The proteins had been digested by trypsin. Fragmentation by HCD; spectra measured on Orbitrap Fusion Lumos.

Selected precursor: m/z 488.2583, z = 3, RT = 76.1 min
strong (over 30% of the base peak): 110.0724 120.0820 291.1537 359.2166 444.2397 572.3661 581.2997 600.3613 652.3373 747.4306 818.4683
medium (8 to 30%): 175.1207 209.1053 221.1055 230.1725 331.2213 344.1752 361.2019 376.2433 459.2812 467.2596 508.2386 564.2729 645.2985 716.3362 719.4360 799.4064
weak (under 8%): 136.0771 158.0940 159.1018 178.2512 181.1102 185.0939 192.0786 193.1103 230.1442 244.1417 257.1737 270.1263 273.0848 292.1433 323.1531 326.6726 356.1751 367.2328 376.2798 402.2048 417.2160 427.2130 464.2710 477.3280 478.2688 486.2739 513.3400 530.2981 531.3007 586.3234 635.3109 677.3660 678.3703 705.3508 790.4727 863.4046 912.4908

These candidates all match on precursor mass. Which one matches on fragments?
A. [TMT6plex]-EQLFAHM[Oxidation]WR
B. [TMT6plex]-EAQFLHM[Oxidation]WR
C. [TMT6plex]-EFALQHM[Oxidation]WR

(A)
Totals of matched b and y ions: 12 for A, 8 for B and 8 for C.

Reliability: 99%
Marked peaks: 110.0724 immonium H | 120.0820 immonium F | 158.0940 y1-NH3 | 175.1207 y1 | 181.1102 int(AH-CO) | 209.1053 int(AH) | 230.1725 tag ion | 291.1537 y4-CH4SO++ | 323.1531 y4++ | 331.2213 a1 | 344.1752 y2-NH3 | 356.1751 int(FAH) | 359.2166 b1 | 361.2019 y2 | 444.2397 y3-CH4SO | 459.2812 a2 | 478.2688 b6++ | 508.2386 y3 | 572.3661 a3 | 581.2997 y4-CH4SO | 600.3613 b3 | 645.2985 y4 | 652.3373 y5-CH4SO | 716.3362 y5 | 719.4360 a4 | 747.4306 b4 | 790.4727 a5 | 799.4064 y6-CH4SO | 818.4683 b5 | 863.4046 y6 | 912.4908 y7-CH4SO